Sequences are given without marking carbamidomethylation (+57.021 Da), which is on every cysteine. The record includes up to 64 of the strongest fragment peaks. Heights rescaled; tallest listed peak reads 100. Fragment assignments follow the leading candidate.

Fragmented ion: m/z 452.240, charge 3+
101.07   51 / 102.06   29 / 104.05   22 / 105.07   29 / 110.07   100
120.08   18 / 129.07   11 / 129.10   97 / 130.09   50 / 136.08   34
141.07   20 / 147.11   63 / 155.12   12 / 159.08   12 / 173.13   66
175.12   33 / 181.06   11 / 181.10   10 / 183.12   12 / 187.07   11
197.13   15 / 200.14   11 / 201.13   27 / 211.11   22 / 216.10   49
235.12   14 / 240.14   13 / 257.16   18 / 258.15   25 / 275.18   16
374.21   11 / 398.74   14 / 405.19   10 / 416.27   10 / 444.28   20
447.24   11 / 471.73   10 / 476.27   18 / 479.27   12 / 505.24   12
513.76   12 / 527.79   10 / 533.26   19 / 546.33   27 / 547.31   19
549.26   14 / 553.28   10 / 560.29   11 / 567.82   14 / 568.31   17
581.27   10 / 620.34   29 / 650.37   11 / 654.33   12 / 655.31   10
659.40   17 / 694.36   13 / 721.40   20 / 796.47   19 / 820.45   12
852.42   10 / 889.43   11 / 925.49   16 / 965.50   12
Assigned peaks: 175.12 = y1; 374.21 = y3; 650.37 = y5; 721.40 = y6; 820.45 = y7; 479.27 = y8^2; 527.79 = y9^2; 187.07 = b2; 159.08 = a2; 101.07 = imm(Q); 110.07 = imm(H); 136.08 = imm(Y)
Top hit: ADNPHVALYQAR
Conf.: 90%
Modified residues: none
Molecular formula: C59H91N19O18
Calculated mass: 1353.6789 Da
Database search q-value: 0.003
Neutral mass: 1353.698 Da
Residues the ladder does not order: A1-D2, L8-Y9, Q10-A11

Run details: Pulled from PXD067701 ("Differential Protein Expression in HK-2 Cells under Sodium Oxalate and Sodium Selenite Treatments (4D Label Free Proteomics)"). Sample source (organism): Homo sapiens. Recorded for this sample: strain: HK-2; material: cells; treatment: sodium oxalate. Proteolysis was carried out with trypsin. The fragmentation method was HCD, and the measurements were made on Q Exactive.